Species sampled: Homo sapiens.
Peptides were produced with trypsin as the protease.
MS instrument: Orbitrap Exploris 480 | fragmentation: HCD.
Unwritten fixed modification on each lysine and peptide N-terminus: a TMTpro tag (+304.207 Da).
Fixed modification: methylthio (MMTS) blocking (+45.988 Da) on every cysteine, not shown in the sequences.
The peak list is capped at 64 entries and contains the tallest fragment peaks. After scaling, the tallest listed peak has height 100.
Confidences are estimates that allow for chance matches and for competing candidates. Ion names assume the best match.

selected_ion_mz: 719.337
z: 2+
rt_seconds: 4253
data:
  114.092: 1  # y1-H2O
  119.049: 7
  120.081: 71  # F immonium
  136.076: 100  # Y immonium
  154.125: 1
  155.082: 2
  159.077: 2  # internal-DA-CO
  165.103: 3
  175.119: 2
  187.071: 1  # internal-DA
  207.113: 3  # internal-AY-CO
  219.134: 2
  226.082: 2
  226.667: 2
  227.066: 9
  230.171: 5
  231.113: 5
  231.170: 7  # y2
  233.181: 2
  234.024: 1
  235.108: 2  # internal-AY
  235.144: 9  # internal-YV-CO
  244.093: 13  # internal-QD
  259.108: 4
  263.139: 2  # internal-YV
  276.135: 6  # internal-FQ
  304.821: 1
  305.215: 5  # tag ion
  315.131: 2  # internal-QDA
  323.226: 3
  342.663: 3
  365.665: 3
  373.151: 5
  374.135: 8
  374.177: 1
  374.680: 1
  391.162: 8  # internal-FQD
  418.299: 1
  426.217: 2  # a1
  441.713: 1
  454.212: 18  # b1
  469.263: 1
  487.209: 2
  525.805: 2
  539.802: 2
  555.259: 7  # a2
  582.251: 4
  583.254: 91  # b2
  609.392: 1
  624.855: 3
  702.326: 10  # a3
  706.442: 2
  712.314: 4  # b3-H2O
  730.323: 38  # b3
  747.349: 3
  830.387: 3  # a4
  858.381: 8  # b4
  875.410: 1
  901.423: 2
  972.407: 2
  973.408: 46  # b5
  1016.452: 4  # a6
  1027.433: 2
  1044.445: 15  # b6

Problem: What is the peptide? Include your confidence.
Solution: {"CEFQDAYVL": 0.99}

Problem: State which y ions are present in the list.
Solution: y2.

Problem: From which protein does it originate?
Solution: 60 kDa heat shock protein, mitochondrial (HSPD1, P10809), residues 237 to 245.

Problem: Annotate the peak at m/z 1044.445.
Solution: m/z 1044.445 represents b6, namely the first 6 residues (CEFQDA), charge 1+.